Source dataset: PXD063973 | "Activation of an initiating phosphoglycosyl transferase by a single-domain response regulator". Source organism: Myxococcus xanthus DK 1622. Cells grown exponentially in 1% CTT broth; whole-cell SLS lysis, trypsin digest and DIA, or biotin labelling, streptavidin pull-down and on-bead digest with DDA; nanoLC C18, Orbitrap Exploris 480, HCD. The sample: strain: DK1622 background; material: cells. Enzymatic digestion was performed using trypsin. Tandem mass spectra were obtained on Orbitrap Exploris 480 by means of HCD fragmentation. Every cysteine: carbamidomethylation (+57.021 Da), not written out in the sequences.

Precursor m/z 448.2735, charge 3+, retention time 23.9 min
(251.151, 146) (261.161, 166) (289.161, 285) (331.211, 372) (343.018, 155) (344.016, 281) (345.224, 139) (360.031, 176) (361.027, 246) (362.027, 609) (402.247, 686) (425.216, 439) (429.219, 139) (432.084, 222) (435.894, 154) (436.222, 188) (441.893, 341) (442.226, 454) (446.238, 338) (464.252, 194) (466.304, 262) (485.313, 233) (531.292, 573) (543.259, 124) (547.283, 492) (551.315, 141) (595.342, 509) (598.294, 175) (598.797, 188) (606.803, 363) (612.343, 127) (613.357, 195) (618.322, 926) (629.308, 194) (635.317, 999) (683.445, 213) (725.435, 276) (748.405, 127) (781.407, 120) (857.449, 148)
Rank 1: LKIISAGLTDVGR [0.90]
PTMs: none | Calculated monoisotopic mass: 1341.7980 Da | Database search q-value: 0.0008 | Protein's organism: Myxococcus xanthus | Order not fixed by the main ion series: L1-K2, I3-G7, V11-R13
Peak identities: {"y(3)": 331.211, "y(9)-H2O++": 429.219, "y(4)": 446.238, "y(5)": 547.283, "y(11)++": 551.315, "b(7)": 683.445, "y(9)-H2O": 857.449}